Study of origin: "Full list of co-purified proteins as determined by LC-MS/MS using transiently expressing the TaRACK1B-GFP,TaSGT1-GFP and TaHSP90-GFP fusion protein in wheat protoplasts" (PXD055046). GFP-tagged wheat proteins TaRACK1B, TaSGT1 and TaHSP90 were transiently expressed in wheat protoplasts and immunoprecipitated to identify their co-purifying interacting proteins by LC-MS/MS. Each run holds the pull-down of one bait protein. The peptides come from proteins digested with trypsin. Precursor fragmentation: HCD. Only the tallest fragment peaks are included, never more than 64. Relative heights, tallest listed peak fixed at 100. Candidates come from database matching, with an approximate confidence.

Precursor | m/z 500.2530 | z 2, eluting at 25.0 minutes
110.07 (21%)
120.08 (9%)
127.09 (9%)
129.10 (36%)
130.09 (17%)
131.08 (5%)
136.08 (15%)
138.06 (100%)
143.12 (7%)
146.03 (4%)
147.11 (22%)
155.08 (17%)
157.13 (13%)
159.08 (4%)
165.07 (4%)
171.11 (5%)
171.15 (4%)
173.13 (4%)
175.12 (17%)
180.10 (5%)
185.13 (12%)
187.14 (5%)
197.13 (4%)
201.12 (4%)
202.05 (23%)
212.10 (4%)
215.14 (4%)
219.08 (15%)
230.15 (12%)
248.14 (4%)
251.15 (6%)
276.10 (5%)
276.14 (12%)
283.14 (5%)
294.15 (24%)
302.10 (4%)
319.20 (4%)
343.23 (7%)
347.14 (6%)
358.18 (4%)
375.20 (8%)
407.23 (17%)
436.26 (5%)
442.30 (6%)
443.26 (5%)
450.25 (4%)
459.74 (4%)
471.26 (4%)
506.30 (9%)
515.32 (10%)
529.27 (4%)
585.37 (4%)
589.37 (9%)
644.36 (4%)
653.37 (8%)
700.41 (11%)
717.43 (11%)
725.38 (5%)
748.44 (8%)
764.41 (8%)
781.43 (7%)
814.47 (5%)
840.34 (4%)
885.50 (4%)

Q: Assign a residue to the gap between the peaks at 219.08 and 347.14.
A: For a gap of 128.06, the match is glutamine (Q), with residue mass 128.06.

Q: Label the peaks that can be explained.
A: 120.08 immonium F | 129.10 y1-18 | 130.09 y1-17 | 147.11 y1 | 155.08 b2-64 | 219.08 b2 | 230.15 y2-64 | 276.14 y2-18 | 283.14 b3-64 | 294.15 y2 | 343.23 y3-64 | 347.14 b3 | 375.20 int(QFV) | 407.23 y3 | 442.30 y4-64 | 506.30 y4 | 589.37 y5-64 | 653.37 y5 | 717.43 y6-64 | 764.41 y6-17 | 781.43 y6

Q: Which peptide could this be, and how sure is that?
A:
1) AM[Oxidation]QFVIM[Oxidation]K | 0.99